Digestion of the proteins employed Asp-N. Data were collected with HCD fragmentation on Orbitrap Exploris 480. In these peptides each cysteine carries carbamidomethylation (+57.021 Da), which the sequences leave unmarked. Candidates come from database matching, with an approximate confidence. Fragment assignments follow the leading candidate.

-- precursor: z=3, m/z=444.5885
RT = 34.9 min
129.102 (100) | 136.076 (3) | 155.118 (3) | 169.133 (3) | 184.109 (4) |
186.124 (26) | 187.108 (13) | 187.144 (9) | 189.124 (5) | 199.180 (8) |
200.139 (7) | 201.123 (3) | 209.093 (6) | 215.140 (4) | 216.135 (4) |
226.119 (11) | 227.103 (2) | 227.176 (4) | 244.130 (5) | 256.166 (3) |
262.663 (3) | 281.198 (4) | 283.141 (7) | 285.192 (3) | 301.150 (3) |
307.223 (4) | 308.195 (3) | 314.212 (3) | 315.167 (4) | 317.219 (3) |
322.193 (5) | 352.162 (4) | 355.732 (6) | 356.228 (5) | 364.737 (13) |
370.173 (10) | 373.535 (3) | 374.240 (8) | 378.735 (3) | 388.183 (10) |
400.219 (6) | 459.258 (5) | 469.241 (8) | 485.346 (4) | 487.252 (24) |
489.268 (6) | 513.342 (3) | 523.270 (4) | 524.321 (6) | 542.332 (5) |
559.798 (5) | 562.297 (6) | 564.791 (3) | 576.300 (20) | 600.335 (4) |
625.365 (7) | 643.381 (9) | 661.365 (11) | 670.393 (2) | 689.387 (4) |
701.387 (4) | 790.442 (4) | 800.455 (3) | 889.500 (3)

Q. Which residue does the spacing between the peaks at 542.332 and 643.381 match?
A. The spacing comes out at 101.049. That corresponds to threonine (T), residue mass 101.048.

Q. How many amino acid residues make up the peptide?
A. The peptide has 13 residues.

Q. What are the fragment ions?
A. y2+ (189.12) | y3+ (317.22) | y4+ (374.24) | y5+ (489.27) | y6+ (576.30) | y7+ (689.39) | y9+ (889.50) | b2+ (244.13) | b3+ (315.17) | b5+ (542.33) | b6+ (643.38) | b6++ (322.19) | b7++ (378.74) | y4-H2O+ (356.23) | b2-H2O+ (226.12) | b2-NH3+ (227.10) | b5-H2O+ (524.32) | b5-H2O++ (262.66) | b6-H2O+ (625.37) | a2+ (216.14) | internal-GKV (285.19) | internal-DGK (301.15) | internal-SDGK (388.18) | internal-DGKV (400.22)

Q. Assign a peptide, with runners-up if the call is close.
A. DKAKVTISDGKVA, probability 0.99

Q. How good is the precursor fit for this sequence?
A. Compared with the calculated m/z (444.5892), the error amounts to -1.5 ppm.

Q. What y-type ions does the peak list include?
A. y2, y3, y4, y5, y6, y7 and y9.